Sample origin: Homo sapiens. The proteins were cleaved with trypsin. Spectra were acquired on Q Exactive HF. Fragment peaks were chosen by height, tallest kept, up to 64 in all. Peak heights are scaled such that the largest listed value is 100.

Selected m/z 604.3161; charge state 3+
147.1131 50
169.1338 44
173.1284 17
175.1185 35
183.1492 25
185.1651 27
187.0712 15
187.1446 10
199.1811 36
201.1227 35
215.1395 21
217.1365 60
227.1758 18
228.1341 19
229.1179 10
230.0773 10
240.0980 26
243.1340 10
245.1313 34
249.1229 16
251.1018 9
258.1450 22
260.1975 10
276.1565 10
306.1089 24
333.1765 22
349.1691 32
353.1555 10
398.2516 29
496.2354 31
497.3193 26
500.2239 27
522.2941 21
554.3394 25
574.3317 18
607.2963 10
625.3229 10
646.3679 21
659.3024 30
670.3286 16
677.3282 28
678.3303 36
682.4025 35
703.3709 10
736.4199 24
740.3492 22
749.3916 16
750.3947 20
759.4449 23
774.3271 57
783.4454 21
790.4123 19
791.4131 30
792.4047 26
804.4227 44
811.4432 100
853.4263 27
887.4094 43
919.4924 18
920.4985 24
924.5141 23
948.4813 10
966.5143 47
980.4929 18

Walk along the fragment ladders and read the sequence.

In neutral form, the 3+ precursor at m/z 604.3161 has a mass of 1809.926 Da.

y ladder as read from the C-terminus, with water plus a proton (19.018) as the base:
y1 147.1131: +128.0953 = K
y3 349.1691: +202.0560 = a gap (could be D + S, in either order)
y4 496.2354: +147.0663 = F
y5 659.3024: +163.0670 = Y
y6 774.3271: +115.0247 = D
y7 887.4094: +113.0823 = L/I
From the last y ion to the intact peptide (MH+): 923.52 = an unresolved gap

b series read N-terminus first; origin at a proton (1.007):
b(n) 398.2516: +397.2443 = an unresolved gap
b(n) 497.3193: +99.0677 = V
b(n) 554.3394: +57.0201 = G
b(n) 682.4025: +128.0631 = Q
b(n) 811.4432: +129.0407 = E
b(n) 924.5141: +113.0709 = L/I

Putting the steps together: <gap 397.2443>VGQELLDYF<gap 202.0560>K. This is not a full sequence. L stands for leucine or isoleucine, which have the same mass.

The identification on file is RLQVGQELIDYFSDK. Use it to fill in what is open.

The gap of 397.2443 is RLQ, calculated 397.244.
The gap of 202.0560 is SD, calculated 202.059.
Total: 1809.926 Da calculated, 1809.926 Da from the precursor.

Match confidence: firm
Explained peaks:
- 811.44: b7
- 774.33: y6
- 147.11: y1
- 887.41: y7
- 682.40: b6
- 349.17: y3
- 496.24: y4
- 659.30: y5
- 398.25: b3
- 497.32: b4
- 554.34: b5
- 924.51: b8
- 783.45: a7